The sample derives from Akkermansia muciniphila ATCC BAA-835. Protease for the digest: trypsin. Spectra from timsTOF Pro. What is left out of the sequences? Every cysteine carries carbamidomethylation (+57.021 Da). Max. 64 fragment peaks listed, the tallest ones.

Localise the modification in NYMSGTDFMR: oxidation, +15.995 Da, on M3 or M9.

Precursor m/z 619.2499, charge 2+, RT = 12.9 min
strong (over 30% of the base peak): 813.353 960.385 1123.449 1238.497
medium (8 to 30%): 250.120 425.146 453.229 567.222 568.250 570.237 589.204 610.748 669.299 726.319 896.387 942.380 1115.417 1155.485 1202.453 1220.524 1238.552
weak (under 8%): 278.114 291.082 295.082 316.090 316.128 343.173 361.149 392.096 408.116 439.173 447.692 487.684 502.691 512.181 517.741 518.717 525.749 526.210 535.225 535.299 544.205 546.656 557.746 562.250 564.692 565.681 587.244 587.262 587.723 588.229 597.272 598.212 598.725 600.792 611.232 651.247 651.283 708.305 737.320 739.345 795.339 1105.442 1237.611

There is a fit between y4 at 568.250, y6 at 726.319 and y7 at 813.353 and M3, and none between y4 at 568.250, y6 at 726.319 and y7 at 813.353 and M9. Modified at M3: NYM[Oxidation]SGTDFMR.

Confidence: 99%
Fragment annotation: 813.353 is y7, 960.385 is y8, 1123.449 is y9, 726.319 is y6, 568.250 is y4, 425.146 is b3, 250.120 is a2, 669.299 is y5, 453.229 is y3, 942.380 is y8-18, 896.387 is y8-64, 1105.442 is y9-18, 408.116 is b3-17, 795.339 is y7-18, 361.149 is b3-64, 278.114 is b2, 708.305 is y6-18, 651.283 is y5-18, 512.181 is b4